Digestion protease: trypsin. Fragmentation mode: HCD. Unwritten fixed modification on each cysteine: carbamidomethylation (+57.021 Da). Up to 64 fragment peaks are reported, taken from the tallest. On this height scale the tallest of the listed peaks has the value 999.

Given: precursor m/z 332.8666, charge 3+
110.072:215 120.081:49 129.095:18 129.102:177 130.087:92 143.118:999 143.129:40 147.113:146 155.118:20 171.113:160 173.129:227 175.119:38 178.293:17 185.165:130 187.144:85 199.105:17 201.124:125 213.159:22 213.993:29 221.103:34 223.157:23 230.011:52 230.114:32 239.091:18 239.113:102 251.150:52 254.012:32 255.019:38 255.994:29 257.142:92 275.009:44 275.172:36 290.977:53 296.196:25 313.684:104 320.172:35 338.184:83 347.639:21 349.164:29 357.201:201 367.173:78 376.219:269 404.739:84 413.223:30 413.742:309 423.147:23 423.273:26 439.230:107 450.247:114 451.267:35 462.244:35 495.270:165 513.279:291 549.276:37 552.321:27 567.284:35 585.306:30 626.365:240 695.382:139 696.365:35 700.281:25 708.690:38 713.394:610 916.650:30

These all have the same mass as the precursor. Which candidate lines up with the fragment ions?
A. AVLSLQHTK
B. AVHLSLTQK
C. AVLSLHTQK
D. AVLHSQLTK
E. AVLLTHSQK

(C)

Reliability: very strong
Fragment matches:
110.072,immonium H
129.102,y1-H2O
130.087,y1-NH3
143.118,a2
147.113,y1
171.113,b2
173.129,int LS-CO
185.165,int VL-CO
201.124,int LS
213.159,int VL
221.103,int HT-H2O
223.157,int LH-CO
230.114,int TQ
239.113,int HT
251.150,int LH
257.142,y4^2
275.172,y2
313.684,y5^2
320.172,int SLH-H2O
338.184,int SLH
349.164,int HTQ-H2O
357.201,y6^2
367.173,int HTQ
376.219,y3
404.739,y7-H2O^2
413.742,y7^2
439.230,int SLHT
451.267,int LSLH
495.270,y4-H2O
513.279,y4
626.365,y5
695.382,y6-H2O
696.365,y6-NH3
713.394,y6